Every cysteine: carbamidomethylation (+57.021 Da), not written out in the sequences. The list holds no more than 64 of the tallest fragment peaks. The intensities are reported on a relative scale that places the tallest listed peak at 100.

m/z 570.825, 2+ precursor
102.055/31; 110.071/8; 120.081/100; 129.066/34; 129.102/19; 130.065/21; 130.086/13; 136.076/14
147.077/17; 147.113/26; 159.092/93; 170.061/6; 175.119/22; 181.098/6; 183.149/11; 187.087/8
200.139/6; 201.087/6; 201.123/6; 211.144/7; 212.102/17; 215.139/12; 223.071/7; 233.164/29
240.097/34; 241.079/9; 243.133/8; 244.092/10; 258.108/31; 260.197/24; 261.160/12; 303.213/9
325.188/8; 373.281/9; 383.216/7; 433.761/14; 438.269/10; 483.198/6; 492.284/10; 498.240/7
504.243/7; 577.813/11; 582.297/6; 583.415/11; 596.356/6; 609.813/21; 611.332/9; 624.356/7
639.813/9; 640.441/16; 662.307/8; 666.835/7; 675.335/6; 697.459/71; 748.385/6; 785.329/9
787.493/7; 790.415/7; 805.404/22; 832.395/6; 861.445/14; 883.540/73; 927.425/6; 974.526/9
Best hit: EQWGGPLIIK, 0.99
Modifications: none
Monoisotopic mass: 1139.6339 Da
Share of listed intensity explained: 48%
Bonds covered: 7 of 9
Neutral mass: 1139.635 Da
Residues the ladder does not order: E1-Q2, P6-L7
Assigned peaks:
102.055/31 a1; 110.071/8 ?; 120.081/100 ?; 129.066/34 ?; 129.102/19 y1-H2O; 130.065/21 ?; 130.086/13 y1-NH3; 136.076/14 ?
147.077/17 ?; 147.113/26 y1; 159.092/93 imm W; 170.061/6 ?; 175.119/22 ?; 181.098/6 ?; 183.149/11 int PL-CO; 187.087/8 ?
200.139/6 ?; 201.087/6 ?; 201.123/6 ?; 211.144/7 int PL; 212.102/17 int GGP; 215.139/12 ?; 223.071/7 ?; 233.164/29 ?
240.097/34 b2-H2O; 241.079/9 b2-NH3; 243.133/8 ?; 244.092/10 ?; 258.108/31 b2; 260.197/24 y2; 261.160/12 ?; 303.213/9 ?
325.188/8 int GGPL; 373.281/9 y3; 383.216/7 ?; 433.761/14 y8-NH3 2+; 438.269/10 ?; 483.198/6 b4-H2O; 492.284/10 ?; 498.240/7 ?
504.243/7 ?; 577.813/11 ?; 582.297/6 ?; 583.415/11 y5; 596.356/6 ?; 609.813/21 ?; 611.332/9 ?; 624.356/7 ?
639.813/9 ?; 640.441/16 y6; 662.307/8 ?; 666.835/7 ?; 675.335/6 ?; 697.459/71 y7; 748.385/6 ?; 785.329/9 ?
787.493/7 ?; 790.415/7 ?; 805.404/22 ?; 832.395/6 ?; 861.445/14 ?; 883.540/73 y8; 927.425/6 ?; 974.526/9 ?
Probably mixed in: FLENLGSWNPM[+15.9949]LAKDDEKR (4+, m/z 570.53): y1 175.119, b2 261.160, y2 303.213, b4 504.243, y5 662.307, y7 861.445, y8 974.526

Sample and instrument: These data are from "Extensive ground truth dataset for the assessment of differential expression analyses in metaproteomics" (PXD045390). Enzyme: trypsin. Acquisition details: instrument Orbitrap Exploris 480, fragmentation HCD.